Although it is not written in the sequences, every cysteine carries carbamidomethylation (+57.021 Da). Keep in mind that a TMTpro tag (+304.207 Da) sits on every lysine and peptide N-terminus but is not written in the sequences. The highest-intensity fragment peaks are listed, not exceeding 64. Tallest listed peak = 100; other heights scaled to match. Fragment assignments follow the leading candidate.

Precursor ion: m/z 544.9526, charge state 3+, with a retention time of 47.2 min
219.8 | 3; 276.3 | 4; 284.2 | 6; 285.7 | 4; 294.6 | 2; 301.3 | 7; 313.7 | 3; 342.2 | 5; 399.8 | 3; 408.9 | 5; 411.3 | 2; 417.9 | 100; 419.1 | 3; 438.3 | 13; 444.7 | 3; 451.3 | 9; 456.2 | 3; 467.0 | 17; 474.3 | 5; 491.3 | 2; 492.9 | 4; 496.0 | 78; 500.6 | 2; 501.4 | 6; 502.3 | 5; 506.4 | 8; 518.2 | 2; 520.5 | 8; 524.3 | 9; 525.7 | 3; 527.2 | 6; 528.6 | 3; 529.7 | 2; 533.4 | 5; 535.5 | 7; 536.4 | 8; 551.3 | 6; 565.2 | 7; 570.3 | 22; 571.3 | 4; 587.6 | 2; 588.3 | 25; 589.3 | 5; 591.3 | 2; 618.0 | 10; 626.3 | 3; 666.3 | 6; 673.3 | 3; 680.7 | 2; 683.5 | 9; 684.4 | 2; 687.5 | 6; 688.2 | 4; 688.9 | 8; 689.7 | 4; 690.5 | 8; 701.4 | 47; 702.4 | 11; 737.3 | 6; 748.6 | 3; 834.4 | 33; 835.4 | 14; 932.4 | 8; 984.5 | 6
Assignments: y2 342.2, y8 932.4, y8 2+ 467.0, b2 501.4, b3 588.3, b4 701.4, b7 984.5, b9 2+ 618.0, y3-H3PO4 301.3, y4-H3PO4 438.3, y5-H3PO4 551.3, y6-H3PO4 666.3, y7-H3PO4 737.3, y8-H3PO4 834.4, y9-H3PO4 2+ 474.3, b3-H2O 570.3, b4-H2O 683.5, y8-H3PO4 2+ or y7 2+ 417.9, b3-H2O iso1 571.3, b3 iso1 589.3, b4-H2O iso1 684.4, b4 iso1 702.4
Best candidate: PVSIPADLHGS(ph)R - confident
Chemical formula: C62[13C]7H115N18[15N]2O23P | Theoretical neutral mass: 1631.8357 Da | Matched intensity: 57% | Cleavages seen: 6 of 11 | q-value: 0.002 | From protein: Amyloid beta precursor protein binding family B member 2 (Apbb2, Q9DBR4) | Organism: Mus musculus | Observed mass: 1631.836 Da

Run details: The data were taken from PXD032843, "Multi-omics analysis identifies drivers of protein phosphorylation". Biological source: Mus musculus. Experimental condition: strain: Collaborative Cross strains (mixed in multiplex); material: kidney; treatment: fasted 6 hours; extract: Fe-NTA phosphopeptide enrichment; multiplexed samples: male and female mice of 58 Collaborative Cross strains plus pooled reference. Protein digestion was performed with trypsin. Fragmentation | CID. The fragment scans are low resolution (about ±0.5 m/z).